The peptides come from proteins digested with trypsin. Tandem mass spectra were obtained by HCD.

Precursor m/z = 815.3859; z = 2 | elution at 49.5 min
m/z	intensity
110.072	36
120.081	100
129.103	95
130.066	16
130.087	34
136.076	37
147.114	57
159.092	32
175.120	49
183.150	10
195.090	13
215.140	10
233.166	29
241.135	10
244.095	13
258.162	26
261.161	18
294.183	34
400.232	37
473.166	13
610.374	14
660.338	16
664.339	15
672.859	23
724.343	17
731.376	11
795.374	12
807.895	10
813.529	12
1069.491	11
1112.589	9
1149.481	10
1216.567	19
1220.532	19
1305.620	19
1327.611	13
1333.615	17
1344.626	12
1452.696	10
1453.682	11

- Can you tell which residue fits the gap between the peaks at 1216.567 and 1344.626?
  The gap equals 128.059 and corresponds to glutamine (Q), which has a residue mass of 128.059.

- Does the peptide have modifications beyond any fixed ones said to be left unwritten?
  No, nothing to report.

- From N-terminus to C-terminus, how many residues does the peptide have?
  The peptide has 13 residues.

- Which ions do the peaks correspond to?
  y1 +R 175.120 | y3 +PQ 400.232 | y5 +PI 610.374 | y9 1069.491 | y10 +F 1216.567 | y11 +Q 1344.626 | b11 1327.611 | a2 258.162 | imm(F) 120.081 | imm(W) 159.092

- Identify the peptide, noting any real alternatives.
  WVQFDDDNPIPQR (almost certain)